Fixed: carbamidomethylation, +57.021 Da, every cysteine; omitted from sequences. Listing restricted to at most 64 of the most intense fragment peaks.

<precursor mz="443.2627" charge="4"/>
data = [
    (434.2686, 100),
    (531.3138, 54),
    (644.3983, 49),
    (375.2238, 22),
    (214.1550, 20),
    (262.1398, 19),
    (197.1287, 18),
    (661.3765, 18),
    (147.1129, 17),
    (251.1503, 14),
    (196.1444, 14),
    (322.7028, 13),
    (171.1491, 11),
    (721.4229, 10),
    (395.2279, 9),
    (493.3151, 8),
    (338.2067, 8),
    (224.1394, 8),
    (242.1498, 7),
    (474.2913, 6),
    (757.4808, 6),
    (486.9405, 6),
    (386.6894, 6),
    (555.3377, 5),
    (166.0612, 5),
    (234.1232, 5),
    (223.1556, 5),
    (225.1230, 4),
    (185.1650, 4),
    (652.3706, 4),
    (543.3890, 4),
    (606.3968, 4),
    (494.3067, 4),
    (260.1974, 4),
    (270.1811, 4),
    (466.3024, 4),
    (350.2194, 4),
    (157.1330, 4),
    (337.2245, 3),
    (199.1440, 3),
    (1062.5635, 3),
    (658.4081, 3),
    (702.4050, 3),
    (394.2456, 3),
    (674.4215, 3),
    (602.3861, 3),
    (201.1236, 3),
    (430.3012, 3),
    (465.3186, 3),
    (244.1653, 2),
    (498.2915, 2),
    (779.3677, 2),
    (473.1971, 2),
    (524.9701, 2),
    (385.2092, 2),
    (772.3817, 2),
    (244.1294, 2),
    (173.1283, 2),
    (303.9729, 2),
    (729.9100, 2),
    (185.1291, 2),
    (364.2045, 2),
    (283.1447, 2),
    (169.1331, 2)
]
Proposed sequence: VVLHPDHSKVDIGLIK (almost certain)
Chemical formula: C81H136N22O22; Precursor error: +1.0 ppm; Intensity explained: 12%; Cleavages seen: 9 of 15; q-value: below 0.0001; Protein match: Haptoglobin (HP, Q2TBU0); Position in protein: 231-246; Species: Bos taurus; Observed mass: 1769.022 Da
Annotation:
* 147.1129 = y(1)
* 171.1491 = a(2)
* 199.1440 = b(2)
* 260.1974 = y(2)
* 430.3012 = y(4)
* 486.9405 = y(13)+++
* 543.3890 = y(5)
* 555.3377 = y(10)++
* 652.3706 = y(12)-H2O++
* 658.4081 = y(6)
* 729.9100 = y(13)++
* 757.4808 = y(7)
Probable co-eluting peptide: QILGVIDK (2+), giving b(2) 242.1498, y(2) 262.1398, y(3) 375.2238, y(4) 474.2913, y(5) 531.3138, y(6) 644.3983

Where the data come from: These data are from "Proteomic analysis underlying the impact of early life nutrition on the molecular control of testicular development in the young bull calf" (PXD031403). The material is from Bos taurus. Experimental condition: material: testes parenchyma. Cleaved with trypsin. Precursors were fragmented using HCD; instrument: Q Exactive.